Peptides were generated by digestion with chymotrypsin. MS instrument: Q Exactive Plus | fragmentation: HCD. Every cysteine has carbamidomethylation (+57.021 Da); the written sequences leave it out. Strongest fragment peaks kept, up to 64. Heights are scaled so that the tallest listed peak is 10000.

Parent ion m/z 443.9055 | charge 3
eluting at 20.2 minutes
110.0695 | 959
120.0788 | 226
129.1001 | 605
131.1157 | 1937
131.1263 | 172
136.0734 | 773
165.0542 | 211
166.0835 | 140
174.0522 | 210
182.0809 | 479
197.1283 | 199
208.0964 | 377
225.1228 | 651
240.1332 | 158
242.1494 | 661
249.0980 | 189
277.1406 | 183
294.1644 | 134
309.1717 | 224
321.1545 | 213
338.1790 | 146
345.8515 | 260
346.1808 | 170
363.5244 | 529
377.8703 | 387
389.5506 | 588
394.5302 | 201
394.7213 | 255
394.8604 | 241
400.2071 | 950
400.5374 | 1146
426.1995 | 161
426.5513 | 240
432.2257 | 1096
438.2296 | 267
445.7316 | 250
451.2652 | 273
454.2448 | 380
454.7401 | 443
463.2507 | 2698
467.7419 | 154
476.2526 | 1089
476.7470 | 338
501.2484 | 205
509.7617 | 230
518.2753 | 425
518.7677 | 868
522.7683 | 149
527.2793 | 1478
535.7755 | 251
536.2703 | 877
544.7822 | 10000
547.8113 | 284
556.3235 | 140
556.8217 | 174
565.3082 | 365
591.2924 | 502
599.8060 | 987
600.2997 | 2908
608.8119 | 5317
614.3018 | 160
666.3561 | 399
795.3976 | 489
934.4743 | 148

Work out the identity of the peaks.
110.0695: H immonium
136.0734: Y immonium
182.0809: y1+
225.1228: b2-NH3+
242.1494: b2+
294.1644: internal-HR
321.1545: y2-NH3+
338.1790: y2+
363.5244: y8+++
438.2296: precursor-NH3+++
451.2652: y3+
467.7419: y7-NH3++
476.2526: y7++
535.7755: y8-H2O++
536.2703: y8-NH3++
544.7822: y8++
565.3082: y4+
599.8060: y9-H2O++
600.2997: y9-NH3++
608.8119: y9++
666.3561: y5+
795.3976: y6+
934.4743: y7-NH3+

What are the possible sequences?
LQHRETNLRY (almost certain, 99%)